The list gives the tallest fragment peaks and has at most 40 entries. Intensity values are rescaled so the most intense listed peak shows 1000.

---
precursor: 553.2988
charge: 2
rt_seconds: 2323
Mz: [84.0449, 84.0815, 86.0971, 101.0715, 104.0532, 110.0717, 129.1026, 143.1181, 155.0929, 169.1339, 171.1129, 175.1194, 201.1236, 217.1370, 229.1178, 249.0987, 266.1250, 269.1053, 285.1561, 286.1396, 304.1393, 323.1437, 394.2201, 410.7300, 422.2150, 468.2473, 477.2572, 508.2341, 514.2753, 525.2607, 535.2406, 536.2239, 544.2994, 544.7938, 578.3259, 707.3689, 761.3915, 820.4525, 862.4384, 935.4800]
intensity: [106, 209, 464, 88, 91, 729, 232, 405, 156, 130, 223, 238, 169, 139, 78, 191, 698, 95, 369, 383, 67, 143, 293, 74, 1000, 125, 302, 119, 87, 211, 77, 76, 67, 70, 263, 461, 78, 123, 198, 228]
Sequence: GLDIESTSKR (prob. 0.99)
PTMs: none | Elemental formula: C45H80N14O18 | Explained intensity: 36% | Bond coverage: 5 of 9 | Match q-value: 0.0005 | From protein: Centrosome-associated protein 350 (CEP350, Q5VT06) | Order taken from the database: G1-L2, S6-K9
Assignments:
- E-H2O immonium, 84.0449
- K-NH3 immonium, 84.0815
- L/I immonium, 86.0971
- a2, 143.1181
- b2, 171.1129
- y1, 175.1194
- b3, 286.1396
- y7^2, 410.7300
- y8^2, 468.2473
- y5, 578.3259
- y6, 707.3689
- y7, 820.4525
- y8, 935.4800

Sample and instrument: The study covers Homo sapiens and Mus musculus. Digested with trypsin. Acquired on Q Exactive.